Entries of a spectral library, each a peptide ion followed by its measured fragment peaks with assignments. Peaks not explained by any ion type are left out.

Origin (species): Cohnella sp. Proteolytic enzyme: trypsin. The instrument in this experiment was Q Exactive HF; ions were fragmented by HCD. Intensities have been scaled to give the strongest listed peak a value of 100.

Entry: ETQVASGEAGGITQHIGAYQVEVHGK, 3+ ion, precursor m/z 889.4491
101.072 | 40.2 [imm. Q]
110.072 | 7.3 [imm. H]
204.135 | 7.2 [y2]
213.088 | 12.0 [b2-H2O]
230.114 | 12.8 [TQ internal]
341.147 | 77.6 [b3-H2O]
341.194 | 24.2 [y3]
359.156 | 45.2 [b3]
440.211 | 31.4 [b4-H2O]
458.226 | 23.2 [b4]
511.251 | 16.3 [b5-H2O]
529.264 | 12.6 [b5]
783.906 | 8.0 [y14 2+]
868.961 | 9.4 [y16 2+]
897.473 | 29.3 [y17 2+]
932.988 | 25.7 [y18 2+]
997.505 | 13.0 [y19 2+]
1026.019 | 45.2 [y20 2+]
1061.030 | 14.9 [y21-NH3 2+]
1069.534 | 88.9 [y21 2+]
1087.545 | 29.7 [y10]
1096.050 | 10.0 [y22-H2O 2+]
1105.059 | 100.0 [y22 2+]
1154.599 | 27.2 [y23 2+]
1200.623 | 8.5 [y11]
1337.689 | 7.4 [y12]
Assignment confidence: almost certain